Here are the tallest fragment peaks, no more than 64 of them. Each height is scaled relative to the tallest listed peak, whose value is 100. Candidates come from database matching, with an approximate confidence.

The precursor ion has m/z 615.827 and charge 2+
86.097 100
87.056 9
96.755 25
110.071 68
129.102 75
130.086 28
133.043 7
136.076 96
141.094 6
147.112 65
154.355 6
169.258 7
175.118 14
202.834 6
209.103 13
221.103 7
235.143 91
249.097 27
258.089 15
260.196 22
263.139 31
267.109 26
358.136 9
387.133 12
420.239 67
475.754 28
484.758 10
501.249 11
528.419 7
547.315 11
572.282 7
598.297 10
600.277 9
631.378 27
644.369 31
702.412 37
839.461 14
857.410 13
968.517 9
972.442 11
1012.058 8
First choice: YVEHASAVNIK
ID confidence: 99%
Other possibilities: nothing close
Modified residues: none
Formula: C55H87N15O17
Theoretical neutral mass: 1229.6404 Da
Bonds covered: 7 of 10
Protein match: Aldehyde dehydrogenase domain-containing protein (TRIADDRAFT_23891, B3RW19)
Peak identities: {"147.11": "y_1", "260.20": "y_2", "631.38": "y_6", "702.41": "y_7", "420.24": "y_8^2", "968.52": "y_9", "484.76": "y_9^2", "263.14": "b_2", "600.28": "b_5", "857.41": "b_8", "129.10": "y_1-H2O", "130.09": "y_1-NH3", "475.75": "y_9-H2O^2", "235.14": "a_2", "572.28": "a_5", "209.10": "HA internal", "249.10": "EH-H2O internal", "267.11": "EH internal", "86.10": "imm L/I", "87.06": "imm N", "110.07": "imm H", "136.08": "imm Y"}

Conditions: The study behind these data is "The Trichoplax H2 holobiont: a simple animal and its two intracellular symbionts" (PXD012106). Sampled organism(s): Trichoplax sp. H2. Sample details: material: whole animals. The sample was digested using trypsin. The fragmentation method was HCD, and the measurements were made on Q Exactive.